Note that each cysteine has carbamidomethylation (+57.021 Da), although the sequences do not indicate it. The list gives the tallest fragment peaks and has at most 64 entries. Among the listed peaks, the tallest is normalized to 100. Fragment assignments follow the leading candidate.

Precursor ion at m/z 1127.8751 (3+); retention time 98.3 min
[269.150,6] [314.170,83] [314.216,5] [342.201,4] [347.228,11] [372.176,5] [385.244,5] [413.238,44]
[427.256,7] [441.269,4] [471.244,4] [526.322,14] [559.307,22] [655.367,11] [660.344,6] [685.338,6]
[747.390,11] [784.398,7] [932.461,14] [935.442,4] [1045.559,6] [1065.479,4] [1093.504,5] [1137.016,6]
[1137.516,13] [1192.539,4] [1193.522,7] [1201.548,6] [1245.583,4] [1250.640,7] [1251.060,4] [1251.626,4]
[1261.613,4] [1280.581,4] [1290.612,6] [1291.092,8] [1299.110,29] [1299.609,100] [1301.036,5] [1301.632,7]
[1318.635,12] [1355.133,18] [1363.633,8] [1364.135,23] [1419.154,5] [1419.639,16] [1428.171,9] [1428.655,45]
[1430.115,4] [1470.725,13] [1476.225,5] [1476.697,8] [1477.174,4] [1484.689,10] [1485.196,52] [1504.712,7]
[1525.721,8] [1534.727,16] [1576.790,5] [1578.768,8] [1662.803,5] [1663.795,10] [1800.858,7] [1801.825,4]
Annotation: b3 at 314.170 | internal VLE at 342.201 | y3 at 347.228 | internal LEE at 372.176 | a4 at 385.244 | b4 at 413.238 | internal VVLE at 441.269 | internal VLEE at 471.244 | b5 at 526.322 | y5 at 559.307 | b6 at 655.367 | y6 at 660.344 | y7 at 747.390 | b7 at 784.398 | y9 at 932.461 | y10 at 1045.559 | y22^2 at 1137.016 | y22^2 iso1 at 1137.516 | y23-NH3^2 at 1192.539 | y12 at 1261.613 | y25-NH3^2 at 1290.612 | y25^2 at 1299.110 | y25^2 iso1 at 1299.609 | y13-NH3 at 1301.632 | y13 at 1318.635 | y26-NH3^2 at 1355.133 | y26^2 at 1363.633 | y26^2 iso1 at 1364.135 | y27-H2O^2 at 1419.154 | y27-NH3^2 at 1419.639 | y27^2 at 1428.171 | y28^2 at 1484.689 | y28^2 iso1 at 1485.196 | y14 at 1504.712 | y29-NH3^2 at 1525.721 | y16 at 1662.803 | y16 iso1 at 1663.795
Possible sequences:
1. DVVVLEEPVQGSEAEHSAWGSEIGQSTPDSLK via the M+1 peak (60%)
2. DVVVLEEPVQ(+0.98)GSEAEHSAWGSEIGQSTPDSLK (15%)
A deamidated peptide is hard to tell from a heavier isotope of the unmodified one.

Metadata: Sample organism: Cricetulus griseus. Sample conditions: strain: CHO-K1 (monoclonal antibody producing); material: cells; medium: SFM-II; treatment: temperature shift to 31 °C. Proteins were subjected to digestion with trypsin. Fragmentation: HCD; instrument: Orbitrap Eclipse.